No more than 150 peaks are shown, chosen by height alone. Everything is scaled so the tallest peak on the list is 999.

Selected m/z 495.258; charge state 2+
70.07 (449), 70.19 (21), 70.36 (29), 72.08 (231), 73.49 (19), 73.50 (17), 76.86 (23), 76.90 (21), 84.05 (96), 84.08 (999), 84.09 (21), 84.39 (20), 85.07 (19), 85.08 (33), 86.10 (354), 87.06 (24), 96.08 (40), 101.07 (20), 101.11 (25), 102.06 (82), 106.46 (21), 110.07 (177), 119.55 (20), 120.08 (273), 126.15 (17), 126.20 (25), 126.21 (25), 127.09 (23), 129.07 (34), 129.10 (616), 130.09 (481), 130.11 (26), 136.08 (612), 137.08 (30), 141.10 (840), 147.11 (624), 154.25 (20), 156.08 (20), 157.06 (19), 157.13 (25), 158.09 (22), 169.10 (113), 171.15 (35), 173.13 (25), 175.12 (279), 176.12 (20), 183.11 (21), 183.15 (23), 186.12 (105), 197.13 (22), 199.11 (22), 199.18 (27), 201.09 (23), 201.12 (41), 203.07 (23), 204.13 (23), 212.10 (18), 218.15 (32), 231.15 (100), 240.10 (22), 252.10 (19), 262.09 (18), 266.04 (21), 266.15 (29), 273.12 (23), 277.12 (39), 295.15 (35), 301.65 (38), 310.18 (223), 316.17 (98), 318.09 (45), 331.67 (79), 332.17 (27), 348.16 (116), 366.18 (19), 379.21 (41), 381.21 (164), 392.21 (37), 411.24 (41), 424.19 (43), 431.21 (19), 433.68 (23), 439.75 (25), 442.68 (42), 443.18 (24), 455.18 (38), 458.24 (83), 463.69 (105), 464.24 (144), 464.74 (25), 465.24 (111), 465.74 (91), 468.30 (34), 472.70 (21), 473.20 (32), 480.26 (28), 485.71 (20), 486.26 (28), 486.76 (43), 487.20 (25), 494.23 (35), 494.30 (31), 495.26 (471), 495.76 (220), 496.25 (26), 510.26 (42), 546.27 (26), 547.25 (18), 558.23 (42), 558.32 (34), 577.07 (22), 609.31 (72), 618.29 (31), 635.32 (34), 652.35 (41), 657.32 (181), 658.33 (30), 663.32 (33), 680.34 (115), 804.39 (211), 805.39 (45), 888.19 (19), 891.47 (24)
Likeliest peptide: K(+57.02)FFEAYK, probability 85%; alternatively anything else, probability 15%
Formula: C49H68N10O12; Share of listed intensity explained: 54%; Source protein: Larval serum protein 1 beta chain (Lsp1beta, P11996); Location: 78-84; Organism: Drosophila melanogaster; Precursor neutral mass: 988.501 Da
Labelled peaks: 147.11: y1 +K, 310.18: y2 +Y, 381.21: y3 +A, 510.26: y4 +E, 657.32: y5 +F, 804.39: y6 +F, 480.26: b3 +K(+57.02)FF, 609.31: b4 +E, 680.34: b5 +A, 129.10: y1-H2O, 130.09: y1-NH3, 316.17: b2-NH3, 663.32: b5-NH3, 331.67: b5-H2O^2, 652.35: a5, 486.26: prec-H2O^2, 495.26: prec^2, 348.16: internal FEA, 424.19: internal FFE, 84.05: immonium E-H2O, 84.08: immonium K-NH3, 101.11: immonium K, 102.06: immonium E, 120.08: immonium F, 136.08: immonium Y, 130.11: y1-H2O M+1, 137.08: immonium Y M+1, 332.17: b5-H2O^2 M+1, 495.76: prec^2 M+1, 658.33: y5 M+1, 805.39: y6 M+1

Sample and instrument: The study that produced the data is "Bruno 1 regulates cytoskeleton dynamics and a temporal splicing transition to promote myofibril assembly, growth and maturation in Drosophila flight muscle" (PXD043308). The sample analysed here came from Drosophila melanogaster. Sample details: material: flight muscle. Enzymatic digestion was performed using trypsin. Instrument used: Q Exactive HF. Fragmentation used: HCD.